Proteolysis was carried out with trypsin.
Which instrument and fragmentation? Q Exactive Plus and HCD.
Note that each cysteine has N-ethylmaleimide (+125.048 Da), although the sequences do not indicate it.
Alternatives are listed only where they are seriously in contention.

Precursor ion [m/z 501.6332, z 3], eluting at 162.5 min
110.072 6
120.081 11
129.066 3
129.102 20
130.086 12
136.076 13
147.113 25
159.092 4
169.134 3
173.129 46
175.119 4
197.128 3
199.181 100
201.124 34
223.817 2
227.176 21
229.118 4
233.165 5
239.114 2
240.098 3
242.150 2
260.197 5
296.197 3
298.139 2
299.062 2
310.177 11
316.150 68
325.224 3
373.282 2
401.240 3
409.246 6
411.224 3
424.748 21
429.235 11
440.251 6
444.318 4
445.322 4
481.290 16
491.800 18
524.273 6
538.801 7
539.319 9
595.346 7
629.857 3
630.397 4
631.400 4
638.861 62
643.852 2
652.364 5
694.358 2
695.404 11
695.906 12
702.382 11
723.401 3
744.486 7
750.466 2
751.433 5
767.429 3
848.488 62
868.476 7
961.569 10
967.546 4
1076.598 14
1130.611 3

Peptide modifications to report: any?
None to report.

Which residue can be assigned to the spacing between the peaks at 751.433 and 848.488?
For a gap of 97.055, the match is proline (P), with residue mass 97.053.

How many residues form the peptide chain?
The peptide has 13 residues.

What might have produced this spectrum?
1. IISLDLPVKDVYK | 0.99

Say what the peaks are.
y1 (147.113) | y2 (310.177) | y3 (409.246) | y4 (524.273) | y5 (652.364) | y6 (751.433) | y7 (848.488) | y7²⁺ (424.748) | y8 (961.569) | y8²⁺ (481.290) | y9 (1076.598) | y9²⁺ (538.801) | y10²⁺ (595.346) | y11²⁺ (638.861) | y12²⁺ (695.404) | b2 (227.176) | y1-H2O (129.102) | y1-NH3 (130.086) | y11-H2O²⁺ (629.857) | b3-H2O (296.197) | b10-NH3²⁺ (539.319) | a2 (199.181) | PV-CO internal (169.134) | IS-CO internal (173.129) | PV internal (197.128) | IS internal (201.124) | LD internal (229.118) | SLD-H2O internal (298.139) | SLD internal (316.150) | PVK internal (325.224) | ISLD internal (429.235) | PVKD internal (440.251) | PVKDVY internal (702.382) | imm. Y (136.076) | y12²⁺ iso1 (695.906)

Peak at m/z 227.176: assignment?
m/z 227.176 = b2; the first 2 residues (II), charge 1+.

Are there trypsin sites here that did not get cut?
Number missed: 1, directly after K9.

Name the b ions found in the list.
b2.

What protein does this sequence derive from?
Protein purity of essence (poe, Q9VLT5), residues 4540 to 4552.